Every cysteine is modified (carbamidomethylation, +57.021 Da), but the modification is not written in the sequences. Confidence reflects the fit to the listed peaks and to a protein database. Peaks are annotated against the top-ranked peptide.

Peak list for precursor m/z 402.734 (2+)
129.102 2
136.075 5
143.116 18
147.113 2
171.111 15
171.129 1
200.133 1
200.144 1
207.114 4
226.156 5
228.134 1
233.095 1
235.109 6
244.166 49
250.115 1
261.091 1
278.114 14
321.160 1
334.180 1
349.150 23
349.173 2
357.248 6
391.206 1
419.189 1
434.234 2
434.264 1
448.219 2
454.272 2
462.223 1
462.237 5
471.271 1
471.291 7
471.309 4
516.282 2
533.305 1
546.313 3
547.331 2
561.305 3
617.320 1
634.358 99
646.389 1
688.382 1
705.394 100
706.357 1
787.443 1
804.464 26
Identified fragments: 147.113 y1 +K; 244.166 y2 +P; 357.248 y3 +I; 471.291 y4 +N; 634.358 y5 +Y; 705.394 y6 +A; 171.111 b2 +VA; 334.180 b3 +Y; 448.219 b4 +N; 561.305 b5 +I; 129.102 y1-H2O; 226.156 y2-H2O; 454.272 y4-NH3; 143.116 a2; 804.464 prec; 207.114 internal-AY-CO; 228.134 internal-NI; 235.109 internal-AY; 278.114 internal-YN; 349.150 internal-AYN; 462.237 internal-AYNI; 136.075 immonium Y
Suggested sequence: VAYNIPK [confident, 99%]
Molecular formula: C38H61N9O10
Bonds covered: 6 of 6
Order not fixed by the main ion series: none

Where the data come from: The specimen is from Pseudomonas syringae. Experimental condition: material: culture supernatant (secretome); medium: hrp-inducing minimal medium (HIM). Protein cleavage by trypsin. Acquisition was done on TripleTOF 5600.